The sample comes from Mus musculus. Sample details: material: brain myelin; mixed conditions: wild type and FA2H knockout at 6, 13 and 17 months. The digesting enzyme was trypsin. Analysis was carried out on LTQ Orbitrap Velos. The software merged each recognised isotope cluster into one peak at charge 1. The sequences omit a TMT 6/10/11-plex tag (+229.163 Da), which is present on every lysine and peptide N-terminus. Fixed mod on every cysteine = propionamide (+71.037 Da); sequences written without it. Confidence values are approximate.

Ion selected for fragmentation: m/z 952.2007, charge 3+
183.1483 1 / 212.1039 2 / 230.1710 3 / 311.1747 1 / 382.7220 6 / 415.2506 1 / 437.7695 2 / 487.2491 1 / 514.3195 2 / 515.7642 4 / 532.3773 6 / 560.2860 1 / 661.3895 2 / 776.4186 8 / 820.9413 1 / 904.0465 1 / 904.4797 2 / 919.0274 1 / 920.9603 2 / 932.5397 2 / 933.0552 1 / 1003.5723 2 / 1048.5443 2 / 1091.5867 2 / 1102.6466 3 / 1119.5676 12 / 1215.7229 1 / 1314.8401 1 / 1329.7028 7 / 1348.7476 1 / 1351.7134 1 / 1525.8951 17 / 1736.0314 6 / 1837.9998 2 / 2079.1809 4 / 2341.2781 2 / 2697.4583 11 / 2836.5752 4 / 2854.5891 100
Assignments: y2 +RK at 532.3773, y5²⁺ +VQD at 437.7695, y6 +E at 1003.5723, y7 +V at 1102.6466, y8 +I at 1215.7229, y11 +PNV at 1525.8951, y13 +PL at 1736.0314, y14²⁺ +A at 904.0465, y15²⁺ +G at 932.5397, y17 +QS at 2079.1809, y19 +FD at 2341.2781, b2 +GQ at 415.2506, b3 +V at 514.3195, b4 +F at 661.3895, b5 +D at 776.4186, b6 +Q at 904.4797, b9 +SGA at 1119.5676, b11 +PL at 1329.7028, precursor at 2854.5891, int(PNV) at 311.1747, whole tag at 230.1710
Best match: GQVFDQSGAPLPNVIVEVQDRK (confidence 0.99)
PTMs: only the fixed ones; Calculated mass: 2853.5754 Da; Precursor error: +1.7 ppm; Cleavages seen: 14 of 21; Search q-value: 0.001; Protein match: Carboxypeptidase M (Cpm, Q80V42); Residues: 317-338; Order taken from the database: G1-Q2, P10-L11, P12-V14, V18-D20, R21-K22